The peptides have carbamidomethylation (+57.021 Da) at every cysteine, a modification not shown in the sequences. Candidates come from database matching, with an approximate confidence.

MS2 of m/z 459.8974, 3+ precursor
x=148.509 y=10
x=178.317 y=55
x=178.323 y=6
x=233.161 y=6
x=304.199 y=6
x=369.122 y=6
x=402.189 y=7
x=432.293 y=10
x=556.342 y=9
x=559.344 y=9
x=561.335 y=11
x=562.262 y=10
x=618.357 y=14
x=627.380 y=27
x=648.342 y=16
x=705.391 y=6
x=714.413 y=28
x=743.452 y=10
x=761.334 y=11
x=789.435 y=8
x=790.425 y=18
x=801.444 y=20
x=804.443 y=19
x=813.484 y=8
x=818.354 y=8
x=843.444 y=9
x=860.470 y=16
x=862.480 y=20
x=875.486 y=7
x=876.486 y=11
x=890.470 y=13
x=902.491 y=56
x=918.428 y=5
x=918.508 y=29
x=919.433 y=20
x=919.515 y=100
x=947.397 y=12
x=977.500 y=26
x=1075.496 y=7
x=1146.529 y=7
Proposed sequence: KSAKEGSQGSHVY (confidence 99%)
Elemental formula: C58H92N18O21; Cleavages seen: 9 of 12; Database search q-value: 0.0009; Protein: Alpha-2-macroglobulin (A2M, Q7SIH1); Species: Bos taurus; Residues the ladder does not order: K1-S2, H11-Y13
Annotation:
x=148.509 y=10 "n/a"
x=178.317 y=55 "n/a"
x=178.323 y=6 "n/a"
x=233.161 y=6 "c2"
x=304.199 y=6 "c3"
x=369.122 y=6 "n/a"
x=402.189 y=7 "z3"
x=432.293 y=10 "c4"
x=556.342 y=9 "n/a"
x=559.344 y=9 "n/a"
x=561.335 y=11 "c5"
x=562.262 y=10 "y5"
x=618.357 y=14 "c6"
x=627.380 y=27 "n/a"
x=648.342 y=16 "n/a"
x=705.391 y=6 "c7"
x=714.413 y=28 "n/a"
x=743.452 y=10 "n/a"
x=761.334 y=11 "z7"
x=789.435 y=8 "n/a"
x=790.425 y=18 "n/a"
x=801.444 y=20 "n/a"
x=804.443 y=19 "n/a"
x=813.484 y=8 "n/a"
x=818.354 y=8 "z8"
x=843.444 y=9 "n/a"
x=860.470 y=16 "n/a"
x=862.480 y=20 "n/a"
x=875.486 y=7 "n/a"
x=876.486 y=11 "n/a"
x=890.470 y=13 "c9"
x=902.491 y=56 "n/a"
x=918.428 y=5 "n/a"
x=918.508 y=29 "n/a"
x=919.433 y=20 "n/a"
x=919.515 y=100 "n/a"
x=947.397 y=12 "z9"
x=977.500 y=26 "c10"
x=1075.496 y=7 "z10"
x=1146.529 y=7 "z11"

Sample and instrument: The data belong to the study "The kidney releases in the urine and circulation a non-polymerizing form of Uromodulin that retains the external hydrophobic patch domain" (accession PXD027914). The material is from Homo sapiens. Sample details: method: Orbitrap Fusion Lumos, chymotrypsin digest, EThcD. Peptides were produced with chymotrypsin as the protease. Spectra were acquired by EThcD fragmentation.